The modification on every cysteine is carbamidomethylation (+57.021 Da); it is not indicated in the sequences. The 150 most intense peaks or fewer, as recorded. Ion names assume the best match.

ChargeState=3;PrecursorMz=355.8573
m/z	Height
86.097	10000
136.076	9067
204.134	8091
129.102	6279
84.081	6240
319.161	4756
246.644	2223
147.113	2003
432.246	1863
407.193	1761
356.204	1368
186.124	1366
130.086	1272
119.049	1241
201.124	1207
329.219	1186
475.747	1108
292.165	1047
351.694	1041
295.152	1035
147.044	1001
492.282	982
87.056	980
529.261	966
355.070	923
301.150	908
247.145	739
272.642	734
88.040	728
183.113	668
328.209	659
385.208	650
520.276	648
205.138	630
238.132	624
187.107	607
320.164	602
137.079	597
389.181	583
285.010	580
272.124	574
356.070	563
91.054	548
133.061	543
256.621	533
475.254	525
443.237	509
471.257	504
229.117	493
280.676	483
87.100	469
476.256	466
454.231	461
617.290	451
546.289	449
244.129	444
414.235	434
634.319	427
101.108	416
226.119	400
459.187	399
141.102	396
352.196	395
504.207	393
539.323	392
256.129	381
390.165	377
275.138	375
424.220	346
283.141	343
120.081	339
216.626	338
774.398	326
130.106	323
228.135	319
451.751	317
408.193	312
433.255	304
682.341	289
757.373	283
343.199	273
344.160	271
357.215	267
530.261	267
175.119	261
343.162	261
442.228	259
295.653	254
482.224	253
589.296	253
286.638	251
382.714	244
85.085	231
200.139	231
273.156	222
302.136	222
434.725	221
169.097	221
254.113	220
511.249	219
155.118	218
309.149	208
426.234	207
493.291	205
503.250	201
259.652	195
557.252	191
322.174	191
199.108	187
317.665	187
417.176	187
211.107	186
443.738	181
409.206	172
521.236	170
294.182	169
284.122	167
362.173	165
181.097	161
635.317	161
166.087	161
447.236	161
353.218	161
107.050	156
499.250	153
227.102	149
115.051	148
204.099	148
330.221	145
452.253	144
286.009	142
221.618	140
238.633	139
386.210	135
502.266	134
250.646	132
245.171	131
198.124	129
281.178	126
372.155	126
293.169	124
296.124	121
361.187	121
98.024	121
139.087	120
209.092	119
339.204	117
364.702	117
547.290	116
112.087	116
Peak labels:
- K-NH3 immonium, 84.081
- K-NH3 immonium iso1, 85.085
- L/I immonium, 86.097
- N immonium, 87.056
- L/I immonium iso1, 87.100
- D immonium, 88.040
- K immonium, 101.108
- y1-H2O, 129.102
- y1-NH3, 130.086
- y1-H2O iso1, 130.106
- Y immonium, 136.076
- Y immonium iso1, 137.079
- y1, 147.113
- y2-H2O, 186.124
- y2-NH3, 187.107
- int(IN-CO), 200.139
- int(DI-CO), 201.124
- b3^2, 204.099
- y2, 204.134
- y2 iso1, 205.138
- y4^2, 216.626
- int(IN), 228.135
- int(DI), 229.117
- int(KD), 244.129
- b2-NH3, 275.138
- b2, 292.165
- b2 iso1, 293.169
- y3-H2O, 301.150
- y3-NH3, 302.136
- b5-NH3^2, 309.149
- b5^2, 317.665
- y3, 319.161
- y3 iso1, 320.164
- int(DIN), 343.162
- int(KDI), 357.215
- b3-H2O, 389.181
- b3-NH3, 390.165
- b3, 407.193
- b3 iso1, 408.193
- y4-H2O, 414.235
- y4, 432.246
- y8-NH3^2, 443.237
- y8-NH3^2 iso1, 443.738
- y8^2, 451.751
- y8^2 iso1, 452.253
- int(KDIN), 471.257
- a4, 492.282
- b4-H2O, 502.266
- b4-NH3, 503.250
- b4, 520.276
- y5-NH3, 529.261
- y5-NH3 iso1, 530.261
- y5, 546.289
- y5 iso1, 547.290
- b5-NH3, 617.290
- b5, 634.319
- b5 iso1, 635.317
- y7-NH3, 757.373
- y7, 774.398
What it could be: {"YKDINLDGK": 0.99}
Modifications: none; Formula: C47H76N12O16; Monoisotopic mass: 1064.5502 Da; Precursor error: -0.1 ppm; Bond coverage: 8 of 8; Protein match: TonB-dependent receptor (PBR_0283, D8DV04); Organism: Segatella baroniae; Residues the ladder does not order: none

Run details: In terms of species, the sample is from Segatella baroniae B14. The sample: strain: B14; material: cells; medium: M2-B. Proteolysis: trypsin. Instrument: Q Exactive HF (fragmentation by HCD).